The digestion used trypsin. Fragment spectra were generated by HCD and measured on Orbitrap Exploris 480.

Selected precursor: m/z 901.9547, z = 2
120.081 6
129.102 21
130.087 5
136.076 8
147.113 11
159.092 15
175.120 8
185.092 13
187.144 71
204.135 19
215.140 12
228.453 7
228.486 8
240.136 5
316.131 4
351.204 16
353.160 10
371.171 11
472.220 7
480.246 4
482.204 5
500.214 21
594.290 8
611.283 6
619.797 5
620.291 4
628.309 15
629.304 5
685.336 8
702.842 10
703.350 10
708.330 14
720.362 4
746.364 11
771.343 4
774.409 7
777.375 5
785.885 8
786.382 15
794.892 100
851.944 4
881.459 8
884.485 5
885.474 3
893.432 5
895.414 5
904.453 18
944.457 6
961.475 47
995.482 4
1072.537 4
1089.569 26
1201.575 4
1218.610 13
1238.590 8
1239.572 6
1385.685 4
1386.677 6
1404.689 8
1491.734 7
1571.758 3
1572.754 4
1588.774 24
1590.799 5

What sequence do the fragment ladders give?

For the precursor at m/z 901.9547 in charge state 2+, the neutral mass is 1801.895 Da.

Here is the y series, read from the C-terminus and starting from water plus a proton (19.018):
y1 147.113: +128.095 = K
y2 204.135: +57.022 = G
y3 351.204: +147.069 = F
y4 480.246: +129.042 = E
y5 594.290: +114.044 = N
y6 708.330: +114.040 = N
y8 904.453: +196.123 = possibly P + V
y9 961.475: +57.022 = G
y10 1089.569: +128.094 = K
y11 1218.610: +129.041 = E
y12 1404.689: +186.079 = W
y13 1491.734: +87.045 = S
y14 1588.774: +97.040 = P
From the last y ion up to MH+: 214.13 = possibly L/I + T

That gives {214.13}PSWEKG{196.123}NNEFGK; these steps do not settle the rest.

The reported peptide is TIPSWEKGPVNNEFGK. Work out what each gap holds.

214.13 Da is TI, whose residues add up to 214.132.
196.123 Da is PV, whose residues add up to 196.121.
The whole peptide comes to 1801.900 Da, against 1801.895 measured.

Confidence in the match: very high, 99%
Matched peaks:
y14++ 794.892
a2+ 187.144
y9+ 961.475
y10+ 1089.569
y14+ 1588.774
int. PSWE 500.214
y1-H2O+ 129.102
y2+ 204.135
y8+ 904.453
y3+ 351.204
imm W 159.092
y14-NH3++ 786.382
int. PSWEK 628.309
y6+ 708.330
y11+ 1218.610
int. PS 185.092
b2+ 215.140
y1+ 147.113
int. PSW 371.171
y13++ 746.364
y12++ 13C 703.350
y12++ 702.842
int. PSW-H2O 353.160
b8-H2O+ 881.459
y5+ 594.290
y14-H2O++ 785.885
int. PSWEKG 685.336
y12+ 1404.689
y13+ 1491.734
imm F 120.081
y12-H2O+ 1386.677
y9-NH3+ 944.457
y1-NH3+ 130.087
y14-NH3+ 13C 1572.754
y10-NH3+ 1072.537
int. WE 316.131
y4+ 480.246
y11-NH3+ 1201.575
y14-NH3+ 1571.758